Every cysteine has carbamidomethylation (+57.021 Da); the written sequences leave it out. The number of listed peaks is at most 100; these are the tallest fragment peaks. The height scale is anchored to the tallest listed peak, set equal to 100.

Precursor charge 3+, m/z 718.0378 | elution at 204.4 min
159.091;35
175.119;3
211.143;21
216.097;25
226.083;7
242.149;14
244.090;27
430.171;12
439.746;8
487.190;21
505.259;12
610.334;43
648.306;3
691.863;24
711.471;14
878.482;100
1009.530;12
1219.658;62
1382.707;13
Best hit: NEWGIAVYPLMPGHEIIGR 90%
Modifications: none; Molecular formula: C99H150N26O26S; Monoisotopic mass: 2151.0935 Da; Cleavages seen: 8 of 18; Protein: Coniferyl alcohol dehydrogenase (calA, Q88K65); Taxon: Pseudomonas putida; Precursor neutral mass: 2151.092 Da
Annotated peaks: y8 = 878.482, y11 = 1219.658, y11 2+ = 610.334, imm(W) = 159.091, b2 = 244.090, a2 = 216.097, y12 2+ = 691.863, int. PL = 211.143, b4 = 487.190, int. GIA = 242.149, y12 = 1382.707, y9 = 1009.530, y9 2+ = 505.259, b3 = 430.171, y8 2+ = 439.746, b2-H2O = 226.083, y1 = 175.119

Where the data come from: Sample from Pseudomonas putida KT2440. Sample conditions: strain: PaW85 (KT2440 isogenic); material: whole cells; genotype: rluA deletion; medium: M9 glucose + casamino acids; time: mid-log phase. The proteins had been digested by trypsin. Tandem mass spectra were obtained on LTQ Orbitrap XL.